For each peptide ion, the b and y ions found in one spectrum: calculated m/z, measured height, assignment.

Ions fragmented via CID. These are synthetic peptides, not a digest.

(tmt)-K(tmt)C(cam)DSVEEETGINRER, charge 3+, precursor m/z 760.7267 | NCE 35
230.635 3 y3^2+
287.656 2 y4^2+
304.162 3 y2
344.198 2 y5^2+
372.709 2 y6^2+
423.233 19 y7^2+
431.746 41 b3^2+
460.263 3 y3
475.263 6 b4^2+
487.754 12 y8^2+
524.797 6 b5^2+
552.276 18 y9^2+
574.306 3 y4
587.428 6 b1
589.318 15 b6^2+
616.797 4 y10^2+
653.839 18 b7^2+
666.331 4 y11^2+
687.390 6 y5
709.847 100 y12^2+
718.361 24 b8^2+
744.411 9 y6
768.884 5 b9^2+
797.395 7 b10^2+
845.459 6 y7
847.376 5 y14^2+
853.937 7 b11^2+
862.486 46 b3
910.959 2 b12^2+
949.518 2 b4
974.501 3 y8
989.009 9 b13^2+
1048.586 3 b5
1053.531 60 b14^2+
1103.544 2 y9
1177.629 9 b6
1232.587 1 y10
1306.671 5 b7
1418.687 4 y12
1435.714 4 b8

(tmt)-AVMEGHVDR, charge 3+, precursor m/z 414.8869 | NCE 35
175.119 43 y1
195.111 17 y3^2+
263.640 46 y4^2+
290.146 24 y2
292.151 74 y5^2+
301.207 11 b1
356.672 5 y6^2+
389.214 100 y3
400.276 76 b2
422.193 5 y7^2+
427.723 28 b6^2+
471.727 5 y8^2+
477.257 12 b7^2+
526.273 24 y4
531.316 43 b3
534.771 50 b8^2+
583.295 32 y5
660.359 55 b4
712.337 10 y6
717.380 42 b5
843.378 2 y7

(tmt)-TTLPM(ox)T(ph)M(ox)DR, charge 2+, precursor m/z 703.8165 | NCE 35
290.146 6 y2
331.218 13 b1
432.266 26 b2
437.181 53 y3
488.187 2 y7^2+
545.350 100 b3
618.195 7 y4
642.402 2 b4
765.231 7 y5
789.438 8 b5
862.283 56 y6
970.452 1 b6
975.368 13 y7
1076.415 6 y8
1117.487 2 b7
1232.514 21 b8

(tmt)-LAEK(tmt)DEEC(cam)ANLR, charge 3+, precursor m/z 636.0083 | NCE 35
288.203 2 y2
343.254 14 b1
402.246 2 y3
414.291 8 b2
450.800 12 b4^2+
473.283 10 y4
508.313 100 b5^2+
543.334 16 b3
572.834 28 b6^2+
637.356 4 b7^2+
682.346 32 y9^2+
717.371 26 b8^2+
746.867 8 y10^2+
752.890 26 b9^2+
762.356 22 y6
782.385 52 y11^2+
809.911 86 b10^2+
866.453 38 b11^2+
891.399 54 y7
1006.426 4 y8

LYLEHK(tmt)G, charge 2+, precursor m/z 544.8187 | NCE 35
277.155 27 b2
350.203 10 y4^2+
390.239 10 b3
406.745 72 y5^2+
433.297 53 y2
488.277 30 y6^2+
507.303 100 b6^2+
519.281 10 b4
570.356 66 y3
656.340 22 b5
699.399 34 y4
812.483 18 y5

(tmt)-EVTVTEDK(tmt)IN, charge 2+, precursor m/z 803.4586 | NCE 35
359.213 19 b1
458.281 16 b2
559.329 16 b3
603.403 41 y3
624.356 2 y9^2+
658.397 19 b4
680.890 36 b8^2+
718.430 10 y4
737.432 100 b9^2+
759.445 12 b5
847.472 5 y5
888.488 9 b6
948.520 20 y6
1003.515 55 b7
1047.588 8 y7
1148.636 16 y8
1247.704 10 y9
1360.772 2 b8

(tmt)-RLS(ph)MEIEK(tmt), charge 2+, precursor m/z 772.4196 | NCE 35
376.276 93 y1
386.271 45 b1
439.746 4 y5^2+
463.722 1 b5^2+
499.355 25 b2
505.318 46 y2
520.264 1 b6^2+
523.246 1 y6^2+
579.788 4 y7^2+
584.785 15 b7^2+
618.402 75 y3
666.354 7 b3
747.445 55 y4
797.394 8 b4
878.485 100 y5
926.437 45 b5
1039.521 34 b6
1045.484 29 y6
1158.568 14 y7
1168.563 51 b7